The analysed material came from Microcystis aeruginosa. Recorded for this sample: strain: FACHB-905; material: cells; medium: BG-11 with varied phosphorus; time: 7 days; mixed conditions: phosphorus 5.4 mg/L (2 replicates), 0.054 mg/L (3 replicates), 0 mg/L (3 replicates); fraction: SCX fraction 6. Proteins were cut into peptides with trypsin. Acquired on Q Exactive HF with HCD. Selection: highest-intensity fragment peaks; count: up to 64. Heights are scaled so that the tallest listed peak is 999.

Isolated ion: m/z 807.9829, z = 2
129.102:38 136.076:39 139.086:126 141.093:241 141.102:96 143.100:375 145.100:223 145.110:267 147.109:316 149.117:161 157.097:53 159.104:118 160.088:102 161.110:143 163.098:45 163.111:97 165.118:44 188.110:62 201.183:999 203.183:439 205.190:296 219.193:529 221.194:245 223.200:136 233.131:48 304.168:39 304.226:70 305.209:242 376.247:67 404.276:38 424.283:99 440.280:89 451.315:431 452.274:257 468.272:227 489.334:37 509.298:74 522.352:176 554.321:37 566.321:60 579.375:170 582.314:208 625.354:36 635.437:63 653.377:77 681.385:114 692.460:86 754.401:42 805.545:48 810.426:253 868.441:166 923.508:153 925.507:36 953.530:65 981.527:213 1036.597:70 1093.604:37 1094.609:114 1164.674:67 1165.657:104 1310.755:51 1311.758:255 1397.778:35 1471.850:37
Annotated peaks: y1 +K[+304.2054] = 451.315, y2 +A = 522.352, y3 +G = 579.375, y4 +I = 692.460, y5 +L = 805.545, b1 +[+304.2054]-Y = 468.272, b2 +N = 582.314, b3 +V = 681.385, b4 +E = 810.426, b5 +L = 923.508, b6 +I = 1036.597, b7 +G = 1093.604, a1 = 440.280, a2 = 554.321, Y immonium = 136.076, intact tag = 305.209
Best candidate: [+304.2054]-YNVELIGAK[+304.2054]
Chance of being right: 99%
Formula: C60[13C]14H123N17[15N]2O20 | Monoisotopic mass: 1613.9602 Da | Explained intensity: 25% | Bond coverage: 8 of 8 | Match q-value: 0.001 | Species: Microcystis aeruginosa | Observed mass: 1613.951 Da | Order not fixed by the main ion series: none